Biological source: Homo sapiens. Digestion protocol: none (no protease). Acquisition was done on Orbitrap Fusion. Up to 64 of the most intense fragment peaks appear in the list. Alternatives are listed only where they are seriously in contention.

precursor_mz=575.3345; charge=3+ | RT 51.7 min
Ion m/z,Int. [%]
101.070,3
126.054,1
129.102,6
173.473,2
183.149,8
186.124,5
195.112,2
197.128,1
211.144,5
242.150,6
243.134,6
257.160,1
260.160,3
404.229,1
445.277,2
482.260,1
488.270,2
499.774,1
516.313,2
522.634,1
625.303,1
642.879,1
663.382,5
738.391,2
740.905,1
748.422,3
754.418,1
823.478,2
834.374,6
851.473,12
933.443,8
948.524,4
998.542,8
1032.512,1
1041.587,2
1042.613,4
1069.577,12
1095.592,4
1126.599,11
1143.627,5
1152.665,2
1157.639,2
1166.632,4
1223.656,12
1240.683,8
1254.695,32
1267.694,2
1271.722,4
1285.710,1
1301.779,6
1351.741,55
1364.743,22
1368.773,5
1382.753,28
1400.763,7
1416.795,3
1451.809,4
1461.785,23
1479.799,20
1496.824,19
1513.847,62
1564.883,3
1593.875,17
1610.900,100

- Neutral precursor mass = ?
  Using (m/z − 1.00728) × 3, the mass is 1722.982 Da.

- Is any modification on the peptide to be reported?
  No, there is none to report.

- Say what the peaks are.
  y2 = 260.160, y4 = 445.277, y5 = 516.313, y6 = 663.382, y11 = 1301.779, y12 = 1416.795, y13 = 1513.847, y14 = 1610.900, b2 = 211.144, b8 = 948.524, y2-H2O = 242.150, y2-NH3 = 243.134, y11-NH3^2+ = 642.879, y13-NH3 = 1496.824, y13-H2O^2+ = 748.422, y14-NH3 = 1593.875, a2 = 183.149, int GK = 186.124, int PP = 195.112, int KQ = 257.160, int FAGK = 404.229, int PDQQR = 625.303, int PDQQRL = 738.391, immonium Q = 101.070

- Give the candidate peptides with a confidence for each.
  IPPDQQRLIFAGKQL [99%]

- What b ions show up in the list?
  b2 and b8.

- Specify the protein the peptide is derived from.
  Ubiquitin-ribosomal protein eL40 fusion protein (UBA52, P62987), residues 36 to 50 (other genes whose proteins hold it: 3).

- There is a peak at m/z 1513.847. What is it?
  The ion at m/z 1513.847 is y13, corresponding to the last 13 residues (PDQQRLIFAGKQL), charge 1+.